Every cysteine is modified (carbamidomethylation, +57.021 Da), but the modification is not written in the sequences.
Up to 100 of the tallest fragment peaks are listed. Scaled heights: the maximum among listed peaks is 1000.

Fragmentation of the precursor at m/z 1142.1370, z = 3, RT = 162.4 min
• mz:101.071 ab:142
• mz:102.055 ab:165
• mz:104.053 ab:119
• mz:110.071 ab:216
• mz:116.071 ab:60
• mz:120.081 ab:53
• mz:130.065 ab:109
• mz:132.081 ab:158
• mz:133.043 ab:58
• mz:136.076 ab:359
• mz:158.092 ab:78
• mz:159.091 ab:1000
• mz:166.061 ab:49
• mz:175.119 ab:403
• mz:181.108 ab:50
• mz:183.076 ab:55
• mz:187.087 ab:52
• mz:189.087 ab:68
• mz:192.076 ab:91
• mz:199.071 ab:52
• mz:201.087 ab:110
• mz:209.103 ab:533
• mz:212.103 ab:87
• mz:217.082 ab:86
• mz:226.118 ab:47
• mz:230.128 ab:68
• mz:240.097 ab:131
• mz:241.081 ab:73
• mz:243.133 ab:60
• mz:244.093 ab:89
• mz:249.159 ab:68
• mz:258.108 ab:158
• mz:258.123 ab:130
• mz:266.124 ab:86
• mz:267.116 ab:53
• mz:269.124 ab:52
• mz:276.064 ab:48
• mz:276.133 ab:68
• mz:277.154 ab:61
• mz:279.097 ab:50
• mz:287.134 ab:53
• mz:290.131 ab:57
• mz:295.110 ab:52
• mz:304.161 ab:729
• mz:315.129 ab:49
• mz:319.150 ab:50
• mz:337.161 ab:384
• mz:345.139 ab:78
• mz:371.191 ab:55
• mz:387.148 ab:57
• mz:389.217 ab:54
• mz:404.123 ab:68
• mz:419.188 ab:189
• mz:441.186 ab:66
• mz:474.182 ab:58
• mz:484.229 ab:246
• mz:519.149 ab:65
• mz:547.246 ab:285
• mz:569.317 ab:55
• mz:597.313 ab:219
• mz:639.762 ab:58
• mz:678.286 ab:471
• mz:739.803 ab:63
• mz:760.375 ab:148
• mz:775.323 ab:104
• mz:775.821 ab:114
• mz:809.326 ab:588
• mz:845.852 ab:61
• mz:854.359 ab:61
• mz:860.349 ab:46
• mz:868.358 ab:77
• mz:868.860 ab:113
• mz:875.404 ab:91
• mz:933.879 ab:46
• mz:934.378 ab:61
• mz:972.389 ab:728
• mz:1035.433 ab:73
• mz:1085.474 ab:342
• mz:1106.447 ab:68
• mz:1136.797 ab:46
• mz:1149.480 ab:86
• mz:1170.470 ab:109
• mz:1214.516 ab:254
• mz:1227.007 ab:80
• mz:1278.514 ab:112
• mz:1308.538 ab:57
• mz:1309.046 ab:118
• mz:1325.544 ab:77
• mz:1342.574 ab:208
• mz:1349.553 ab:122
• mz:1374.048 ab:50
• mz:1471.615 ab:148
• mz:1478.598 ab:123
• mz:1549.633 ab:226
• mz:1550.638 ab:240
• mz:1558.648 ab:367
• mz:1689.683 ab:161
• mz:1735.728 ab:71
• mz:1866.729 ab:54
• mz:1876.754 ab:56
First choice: AHQFLYDCNEAEAWMSEQELYMMQDER 0.99
Modifications: only the fixed ones | Elemental formula: C146H210N38O50S4 | Calculated mass: 3423.3941 Da | Mass error: -1.4 ppm | Share of listed intensity explained: 91% | Backbone bonds with an ion: 25 of 26 | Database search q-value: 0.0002 | Observed mass: 3423.389 Da
Marked peaks: Q immonium (101.071), E immonium (102.055), M immonium (104.053), H immonium (110.071), F immonium (120.081), C(cam) immonium (133.043), Y immonium (136.076), y1-17 (158.092), W immonium (159.091), y1 (175.119), a2 (181.108), EA-18 internal (183.076), SE-28 internal (189.087), SE-18 internal (199.071), EA internal (201.087), b2 (209.103), SE internal (217.082), AW-28 internal (230.128), EQ-18 internal (240.097), EL internal (243.133), NE internal (244.093), LY-28 internal (249.159), EQ internal (258.108), AW internal (258.123), HQ internal (266.124), YM-28 internal (267.116), DC internal (276.064), QF internal (276.133), LY internal (277.154), YD internal (279.097), y2-17 (287.134), YM internal (295.110), y2 (304.161), NEA internal (315.129), b3-18 (319.150), b3 (337.161), SEQ internal (345.139), QEL internal (371.191), EQE internal (387.148), QFL internal (389.217), CNE internal (404.123), y3 (419.188), SEQE internal (474.182), b4 (484.229), DCNE internal (519.149), y4 (547.246), a5 (569.317), b5 (597.313), b10^2+ (639.762), y5 (678.286), b12^2+ (739.803), b6 (760.375), b13^2+ (775.323), b13^2+ 13C (775.821), y6 (809.326), b14^2+ (868.358), b14^2+ 13C (868.860), b7 (875.404), b15^2+ (933.879), b15^2+ 13C (934.378), y7 (972.389), b8 (1035.433), y8 (1085.474), b9 (1149.480), b19^2+ (1170.470), y9 (1214.516), b20^2+ (1227.007), b10 (1278.514), b21^2+ (1308.538), b21^2+ 13C (1309.046), y10-17 (1325.544), y10 (1342.574), b11 (1349.553), y11 (1471.615), b12 (1478.598), b13 (1549.633), b13 13C (1550.638), y12 (1558.648), y13 (1689.683), b14 (1735.728)

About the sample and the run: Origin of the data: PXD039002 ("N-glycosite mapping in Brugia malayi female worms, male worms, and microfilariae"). The sample comes from Brugia malayi. Enzyme used for proteolysis: trypsin. Run on Q Exactive.